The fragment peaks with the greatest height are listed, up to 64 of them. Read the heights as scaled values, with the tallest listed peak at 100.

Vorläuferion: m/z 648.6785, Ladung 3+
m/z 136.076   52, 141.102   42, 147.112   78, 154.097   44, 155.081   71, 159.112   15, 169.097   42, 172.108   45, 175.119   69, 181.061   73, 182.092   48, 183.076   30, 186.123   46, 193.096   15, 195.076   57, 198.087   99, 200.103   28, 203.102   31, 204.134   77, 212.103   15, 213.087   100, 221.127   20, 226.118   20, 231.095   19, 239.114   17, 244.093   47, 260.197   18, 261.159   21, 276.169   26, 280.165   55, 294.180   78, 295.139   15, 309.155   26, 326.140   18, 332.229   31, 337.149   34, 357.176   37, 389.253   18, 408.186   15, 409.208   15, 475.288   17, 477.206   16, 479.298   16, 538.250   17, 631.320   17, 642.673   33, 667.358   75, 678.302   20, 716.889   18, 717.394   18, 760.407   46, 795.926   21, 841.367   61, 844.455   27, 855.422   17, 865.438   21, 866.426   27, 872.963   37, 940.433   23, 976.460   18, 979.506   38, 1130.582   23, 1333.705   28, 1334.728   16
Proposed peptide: QAGPASVPLRTEEEFKK(cam) (prob. 0.65) or QAGPASVPLRTEEEFK(cam)K (prob. 0.10)
Precursor neutral mass: 1943.014 Da
Peak assignments (first sequence):
204.134,y1
332.229,y2
479.298,y3
866.426,y6
1333.705,y10
667.358,y10²⁺
716.889,y11²⁺
760.407,y12²⁺
795.926,y13²⁺
844.455,y14²⁺
872.963,y15²⁺
200.103,b2
186.123,y1-H2O
182.092,b2-H2O
183.076,b2-NH3
239.114,b3-H2O
337.149,b4-NH3
408.186,b5-NH3
172.108,a2
642.673,precursor-H2O³⁺
226.118,int. AGP
717.394,y11²⁺ iso1

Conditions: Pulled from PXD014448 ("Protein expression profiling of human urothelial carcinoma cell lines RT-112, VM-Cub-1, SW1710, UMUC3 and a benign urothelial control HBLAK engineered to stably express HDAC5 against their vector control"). Species: Homo sapiens. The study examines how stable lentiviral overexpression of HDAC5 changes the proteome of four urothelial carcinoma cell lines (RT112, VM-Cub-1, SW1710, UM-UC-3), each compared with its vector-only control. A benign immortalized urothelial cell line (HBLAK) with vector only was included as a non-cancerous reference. Experimental condition: strain: HBLAK; material: cultured cells; genotype: empty vector control; health: benign urothelial; medium: CnT-Prime epithelial culture medium. The digesting enzyme was trypsin. The peptide ions were fragmented by HCD; the mass spectrometer was Q Exactive.